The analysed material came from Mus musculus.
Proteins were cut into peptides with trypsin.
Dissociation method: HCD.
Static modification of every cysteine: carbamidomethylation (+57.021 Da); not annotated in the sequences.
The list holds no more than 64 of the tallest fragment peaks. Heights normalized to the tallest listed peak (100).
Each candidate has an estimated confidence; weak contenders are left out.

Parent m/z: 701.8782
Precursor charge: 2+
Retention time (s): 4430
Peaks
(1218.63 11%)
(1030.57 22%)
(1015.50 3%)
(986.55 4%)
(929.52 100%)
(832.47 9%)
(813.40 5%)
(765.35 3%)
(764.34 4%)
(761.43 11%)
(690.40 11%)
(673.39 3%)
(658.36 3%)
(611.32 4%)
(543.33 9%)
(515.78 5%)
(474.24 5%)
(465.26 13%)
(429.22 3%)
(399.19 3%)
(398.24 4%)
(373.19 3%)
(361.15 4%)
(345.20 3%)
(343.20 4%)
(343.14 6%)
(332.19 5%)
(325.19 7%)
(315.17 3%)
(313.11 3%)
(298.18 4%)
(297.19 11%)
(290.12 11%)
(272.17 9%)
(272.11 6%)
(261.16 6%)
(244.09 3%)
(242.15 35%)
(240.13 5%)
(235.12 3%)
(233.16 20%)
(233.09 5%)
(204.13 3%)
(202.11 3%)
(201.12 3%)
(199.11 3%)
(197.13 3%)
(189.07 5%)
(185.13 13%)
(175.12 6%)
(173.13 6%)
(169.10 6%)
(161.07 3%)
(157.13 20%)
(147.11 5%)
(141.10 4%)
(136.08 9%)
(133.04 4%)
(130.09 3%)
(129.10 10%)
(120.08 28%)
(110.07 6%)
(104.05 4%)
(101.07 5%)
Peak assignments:
175.12 y1 +R
272.17 y2 +P
543.33 y5 +SAL
690.40 y6 +F
761.43 y7 +A
832.47 y8 +A
929.52 y9 +P
465.26 y9++
1030.57 y10 +T
515.78 y10++
1218.63 y12 +GM
185.13 b2 +AL
242.15 b3 +G
373.19 b4 +M
474.24 b5 +T
157.13 a2
345.20 a4
141.10 int PA-CO
161.07 int GM-CO
169.10 int PA
189.07 int GM
199.11 int TP
233.09 int MT
240.13 int PAA
272.11 int GMT-H2O
290.12 int GMT
104.05 M immonium
120.08 F immonium
Hits:
- ALGMTPAAFSALPR, almost certain, 99%
Mods: none
Precursor mass error: -1.4 ppm
Intensity explained: 68%
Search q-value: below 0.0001
Species: Mus musculus
Precursor neutral mass: 1401.742 Da